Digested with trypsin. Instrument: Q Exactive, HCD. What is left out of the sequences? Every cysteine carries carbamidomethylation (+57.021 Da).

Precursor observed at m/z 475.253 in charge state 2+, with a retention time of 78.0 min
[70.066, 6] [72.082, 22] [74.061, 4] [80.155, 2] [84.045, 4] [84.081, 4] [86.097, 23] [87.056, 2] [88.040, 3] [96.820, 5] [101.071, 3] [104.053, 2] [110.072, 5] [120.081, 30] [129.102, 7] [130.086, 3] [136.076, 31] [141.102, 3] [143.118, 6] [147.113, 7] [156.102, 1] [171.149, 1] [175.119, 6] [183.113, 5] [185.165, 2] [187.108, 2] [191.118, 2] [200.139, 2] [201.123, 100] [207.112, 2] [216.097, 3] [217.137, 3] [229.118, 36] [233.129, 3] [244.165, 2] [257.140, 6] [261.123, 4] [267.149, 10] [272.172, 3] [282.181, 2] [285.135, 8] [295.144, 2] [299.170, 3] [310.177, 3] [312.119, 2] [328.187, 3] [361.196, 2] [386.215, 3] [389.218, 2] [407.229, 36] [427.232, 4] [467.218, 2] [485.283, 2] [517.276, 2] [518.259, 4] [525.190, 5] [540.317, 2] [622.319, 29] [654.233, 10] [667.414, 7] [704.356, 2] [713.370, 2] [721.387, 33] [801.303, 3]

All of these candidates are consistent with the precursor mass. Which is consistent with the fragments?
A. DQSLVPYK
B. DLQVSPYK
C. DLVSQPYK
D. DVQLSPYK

Option: C; peptide: DLVSQPYK.

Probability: 0.99
Fragment matches: 70.066 immonium P; 72.082 immonium V; 84.045 immonium Q-NH3; 84.081 immonium K-NH3; 86.097 immonium L/I; 88.040 a1+; 101.071 immonium Q; 129.102 y1-H2O+; 130.086 y1-NH3+; 136.076 immonium Y; 147.113 y1+; 187.108 internal-VS; 201.123 a2+; 216.097 internal-SQ; 229.118 b2+; 233.129 internal-PY-CO; 261.123 internal-PY; 310.177 y2+; 328.187 b3+; 361.196 y6++; 389.218 y3-H2O+; 407.229 y3+; 517.276 y4-H2O+; 518.259 y4-NH3+; 622.319 y5+; 704.356 y6-NH3+; 721.387 y6+